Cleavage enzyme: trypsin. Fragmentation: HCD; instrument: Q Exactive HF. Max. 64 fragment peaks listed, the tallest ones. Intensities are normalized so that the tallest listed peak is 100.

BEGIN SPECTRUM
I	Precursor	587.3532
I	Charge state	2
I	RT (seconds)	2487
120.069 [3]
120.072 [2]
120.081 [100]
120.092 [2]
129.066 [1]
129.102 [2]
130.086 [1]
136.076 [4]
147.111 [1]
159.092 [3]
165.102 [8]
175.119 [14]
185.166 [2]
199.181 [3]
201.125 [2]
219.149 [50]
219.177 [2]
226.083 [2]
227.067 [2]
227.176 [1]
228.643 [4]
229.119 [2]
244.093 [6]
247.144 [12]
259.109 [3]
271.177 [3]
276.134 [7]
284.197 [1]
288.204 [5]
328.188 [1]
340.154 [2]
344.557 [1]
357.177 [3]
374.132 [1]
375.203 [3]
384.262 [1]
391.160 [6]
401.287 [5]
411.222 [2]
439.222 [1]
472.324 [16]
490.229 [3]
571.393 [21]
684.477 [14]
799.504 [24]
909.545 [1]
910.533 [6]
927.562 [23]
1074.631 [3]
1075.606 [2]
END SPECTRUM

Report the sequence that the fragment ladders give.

The precursor m/z of 587.3532 at charge 2+ translates to a neutral mass of 1172.692 Da.

Stepping through the y ions from the C-terminus, beginning from water plus a proton (19.018):
y1 175.119: +156.101 = R
y2 288.204: +113.085 = L/I
y3 401.287: +113.083 = L/I
y4 472.324: +71.037 = A
y5 571.393: +99.069 = V
y6 684.477: +113.084 = L/I
y7 799.504: +115.027 = D
y8 927.562: +128.058 = Q
y9 1074.631: +147.069 = F
From the last y ion to the intact peptide (MH+): 99.07 = V

b ladder from the N-terminus, baseline proton = 1.007:
b2 247.144: +246.137 = a gap that fits F + V (order open)
b3 375.203: +128.059 = Q
b4 490.229: +115.026 = D

Sequence matched: VFQDIVAILR (theoretical mass 1172.692 Da). Caveat: nothing in these steps tells L from I.

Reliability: 0.99
Ions assigned:
- F immonium, 120.081
- y(1), 175.119
- IL-CO internal, 199.181
- DI-CO internal, 201.125
- a(2), 219.149
- IL internal, 227.176
- DI internal, 229.119
- QD internal, 244.093
- b(2), 247.144
- y(2)-NH3, 271.177
- FQ internal, 276.134
- IVA internal, 284.197
- y(2), 288.204
- DIV internal, 328.188
- QDI internal, 357.177
- b(3), 375.203
- y(3)-NH3, 384.262
- FQD internal, 391.160
- y(3), 401.287
- y(4), 472.324
- b(4), 490.229
- y(5), 571.393
- y(6), 684.477
- y(7), 799.504
- y(8)-H2O, 909.545
- y(8)-NH3, 910.533
- y(8), 927.562
- y(9), 1074.631